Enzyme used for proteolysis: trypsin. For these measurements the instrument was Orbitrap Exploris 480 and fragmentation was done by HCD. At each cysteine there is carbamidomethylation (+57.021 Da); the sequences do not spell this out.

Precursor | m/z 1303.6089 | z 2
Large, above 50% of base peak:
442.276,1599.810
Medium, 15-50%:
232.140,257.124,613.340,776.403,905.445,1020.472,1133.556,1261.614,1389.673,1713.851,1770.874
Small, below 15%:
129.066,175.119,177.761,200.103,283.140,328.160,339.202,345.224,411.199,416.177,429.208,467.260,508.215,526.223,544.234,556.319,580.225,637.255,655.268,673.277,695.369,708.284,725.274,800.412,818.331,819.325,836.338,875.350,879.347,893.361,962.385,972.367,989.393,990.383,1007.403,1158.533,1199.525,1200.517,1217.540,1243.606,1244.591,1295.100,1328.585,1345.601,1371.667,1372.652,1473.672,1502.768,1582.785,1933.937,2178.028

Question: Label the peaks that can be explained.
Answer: [(175.119, "y(1) +R"), (232.140, "y(2) +G"), (345.224, "y(3) +I"), (442.276, "y(4) +P"), (556.319, "y(5) +N"), (613.340, "y(6) +G"), (776.403, "y(7) +Y"), (905.445, "y(8) +E"), (1020.472, "y(9) +D"), (1133.556, "y(10) +L"), (1261.614, "y(11) +Q"), (1389.673, "y(12) +Q"), (1502.768, "y(13) +I"), (1599.810, "y(14) +P"), (800.412, "y(14) 2+"), (1713.851, "y(15) +N"), (1770.874, "y(16) +G"), (1933.937, "y(17) +Y"), (129.066, "b(2) +GA"), (257.124, "b(3) +Q"), (328.160, "b(4) +A"), (429.208, "b(5) +T"), (544.234, "b(6) +D"), (673.277, "b(7) +E"), (836.338, "b(8) +Y"), (893.361, "b(9) +G"), (1007.403, "b(10) +N"), (1217.540, "b(12) +PI"), (1345.601, "b(13) +Q"), (1243.606, "y(11)-H2O"), (1244.591, "y(11)-NH3"), (1371.667, "y(12)-H2O"), (1372.652, "y(12)-NH3"), (1582.785, "y(14)-NH3"), (411.199, "b(5)-H2O"), (526.223, "b(6)-H2O"), (655.268, "b(7)-H2O"), (818.331, "b(8)-H2O"), (875.350, "b(9)-H2O"), (989.393, "b(10)-H2O"), (990.383, "b(10)-NH3"), (1199.525, "b(12)-H2O"), (1200.517, "b(12)-NH3"), (1295.100, "parent-NH3 2+"), (200.103, "int AQ"), (339.202, "int PIQ"), (416.177, "int QATD"), (467.260, "int PIQQ"), (695.369, "int PIQQLD")]

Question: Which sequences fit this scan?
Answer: GAQATDEYGNPIQQLDEYGNPIGR - high, 99%

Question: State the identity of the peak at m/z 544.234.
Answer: You are looking at b(6) at m/z 544.234, which corresponds to the first 6 residues (GAQATD), charge 1+.

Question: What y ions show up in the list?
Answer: y1, y2, y3, y4, y5, y6, y7, y8, y9, y10, y11, y12, y13, y14, y15, y16 and y17.